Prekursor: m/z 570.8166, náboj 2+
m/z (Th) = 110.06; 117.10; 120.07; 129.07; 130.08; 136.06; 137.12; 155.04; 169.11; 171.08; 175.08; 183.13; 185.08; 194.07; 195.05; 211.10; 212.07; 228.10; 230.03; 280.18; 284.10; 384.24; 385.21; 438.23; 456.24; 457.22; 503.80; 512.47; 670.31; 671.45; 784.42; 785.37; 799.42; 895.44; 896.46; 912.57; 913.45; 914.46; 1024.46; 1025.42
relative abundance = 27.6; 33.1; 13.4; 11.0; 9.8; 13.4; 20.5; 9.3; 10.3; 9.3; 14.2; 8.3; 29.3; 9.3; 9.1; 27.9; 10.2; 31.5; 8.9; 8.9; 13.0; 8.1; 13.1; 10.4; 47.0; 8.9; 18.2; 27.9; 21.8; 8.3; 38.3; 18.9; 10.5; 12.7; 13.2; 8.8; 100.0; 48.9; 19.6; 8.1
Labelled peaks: 185.08 is y1 +R[Label:13C(6)15N(4)]; 385.21 is y3 +SL; 456.24 is y4 +A; 670.31 is y6 +TI; 784.42 is y7 +N; 913.45 is y8 +E; 228.10 is b2 +VQ; 280.18 is y2-H2O; 438.23 is y4-H2O; 895.44 is y8-H2O; 896.46 is y8-NH3; 1024.46 is y9-NH3; 211.10 is b2-NH3; 671.45 is y6 isotope; 785.37 is y7 isotope; 914.46 is y8 isotope; 1025.42 is y9-NH3 isotope
Proposed peptides:
1. VQENTIASLR[Label:13C(6)15N(4)]	almost certain
PTMs: a heavy SILAC label on R10; Mass error: +1.1 ppm; Matched intensity: 59%; Bonds covered: 6 of 9; Neutral mass: 1139.619 Da

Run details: Sample species: Homo sapiens. Instrument used: Orbitrap Fusion. Fragments were measured at unit resolution, so match them within 0.5 m/z.